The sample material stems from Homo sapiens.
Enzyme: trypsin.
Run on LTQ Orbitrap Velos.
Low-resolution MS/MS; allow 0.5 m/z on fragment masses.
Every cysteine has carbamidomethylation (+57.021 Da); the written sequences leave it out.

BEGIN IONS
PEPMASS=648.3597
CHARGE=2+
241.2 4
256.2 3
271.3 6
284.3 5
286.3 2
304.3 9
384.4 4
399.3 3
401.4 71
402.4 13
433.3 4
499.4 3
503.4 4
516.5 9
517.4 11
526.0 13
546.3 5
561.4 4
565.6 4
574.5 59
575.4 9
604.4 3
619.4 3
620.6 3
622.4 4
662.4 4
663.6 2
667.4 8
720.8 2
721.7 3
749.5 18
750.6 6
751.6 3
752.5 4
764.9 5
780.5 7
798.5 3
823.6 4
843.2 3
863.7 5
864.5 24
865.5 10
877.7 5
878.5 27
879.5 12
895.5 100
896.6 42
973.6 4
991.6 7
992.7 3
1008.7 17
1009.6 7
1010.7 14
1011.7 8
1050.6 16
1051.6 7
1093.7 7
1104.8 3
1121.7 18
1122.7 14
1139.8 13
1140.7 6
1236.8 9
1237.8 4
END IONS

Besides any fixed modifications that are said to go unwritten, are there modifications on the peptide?
No, none to report.

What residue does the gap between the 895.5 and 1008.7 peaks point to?
Measured gap 113.2 versus residue mass 113.1: a match to leucine or isoleucine (L/I).

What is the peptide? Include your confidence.
REFSFLDILR
Assignment confidence: confident, 99%

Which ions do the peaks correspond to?
271.3 (y2-NH3), 286.3 (b2), 384.4 (y3-NH3), 401.4 (y3), 402.4 (y3 isotope), 433.3 (b3), 499.4 (y4-NH3), 503.4 (b4-NH3), 516.5 (y4), 667.4 (b5), 752.5 (a6), 780.5 (b6), 863.7 (y7), 878.5 (b7-NH3), 879.5 (b7-NH3 isotope), 895.5 (b7), 896.6 (b7 isotope), 991.6 (b8-NH3), 1008.7 (b8), 1009.6 (b8 isotope), 1010.7 (y8), 1011.7 (y8 isotope), 1093.7 (a9), 1104.8 (b9-NH3), 1121.7 (b9), 1139.8 (y9), 1140.7 (y9 isotope)

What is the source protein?
TBC1 domain family member 15 (TBC1D15, Q8TC07), residues 538 to 547.

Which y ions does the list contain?
y3, y4, y7, y8 and y9.

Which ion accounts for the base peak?
What appears at m/z 895.5 is b7, namely the first 7 residues (REFSFLD), charge 1+.